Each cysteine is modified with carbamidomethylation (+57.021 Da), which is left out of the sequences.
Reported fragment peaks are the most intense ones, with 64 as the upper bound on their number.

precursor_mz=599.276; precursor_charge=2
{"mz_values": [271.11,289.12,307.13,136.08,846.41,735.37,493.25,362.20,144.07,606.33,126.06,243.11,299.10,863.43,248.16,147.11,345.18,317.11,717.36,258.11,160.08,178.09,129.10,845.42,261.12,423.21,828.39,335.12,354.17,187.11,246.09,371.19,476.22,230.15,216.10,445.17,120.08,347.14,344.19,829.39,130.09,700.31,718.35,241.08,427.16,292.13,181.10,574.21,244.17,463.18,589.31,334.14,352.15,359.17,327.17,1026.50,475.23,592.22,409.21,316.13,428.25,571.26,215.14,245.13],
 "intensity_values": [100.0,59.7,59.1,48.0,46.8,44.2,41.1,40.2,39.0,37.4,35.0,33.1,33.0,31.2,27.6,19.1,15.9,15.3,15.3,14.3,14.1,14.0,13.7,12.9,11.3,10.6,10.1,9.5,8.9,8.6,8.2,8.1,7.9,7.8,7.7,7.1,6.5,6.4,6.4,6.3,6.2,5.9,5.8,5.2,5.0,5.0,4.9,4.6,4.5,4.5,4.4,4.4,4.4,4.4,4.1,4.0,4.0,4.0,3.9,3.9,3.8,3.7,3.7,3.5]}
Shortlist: {"[Acetyl]-EYQELMNTK": 0.85}
Formula: C51H80N12O19S
Calculated monoisotopic mass: 1196.5383 Da
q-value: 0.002
Protein's organism: Homo sapiens
Precursor neutral mass: 1196.537 Da
What each peak is: 307.13 [a2] | 136.08 [Y immonium] | 846.41 [y7-17] | 735.37 [y6] | 493.25 [y4] | 362.20 [y3] | 144.07 [a1] | 606.33 [y5] | 863.43 [y7] | 248.16 [y2] | 147.11 [y1] | 345.18 [y3-17] | 317.11 [b2-18] | 717.36 [y6-18] | 258.11 [int QE] | 129.10 [y1-18] | 845.42 [y7-18] | 423.21 [y7-18^2] | 335.12 [b2] | 246.09 [int MN] | 371.19 [int QEL] | 476.22 [y4-17] | 230.15 [y2-18] | 216.10 [int NT] | 445.17 [b3-18] | 347.14 [int MNT] | 344.19 [y3-18] | 130.09 [y1-17] | 718.35 [y6-17] | 292.13 [int YQ] | 574.21 [b4-18] | 463.18 [b3] | 589.31 [y5-17] | 359.17 [int LMN] | 475.23 [y4-18] | 592.22 [b4] | 245.13 [int LM]

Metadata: This one is from Homo sapiens. Experimental condition: material: integrin adhesion complexes from keratinocytes; time: 72 h culture; extract: DTBP-crosslinked integrin adhesion complex isolation, in-gel trypsin digestion. For digestion, trypsin was used. Note that the instrument was Q Exactive HF.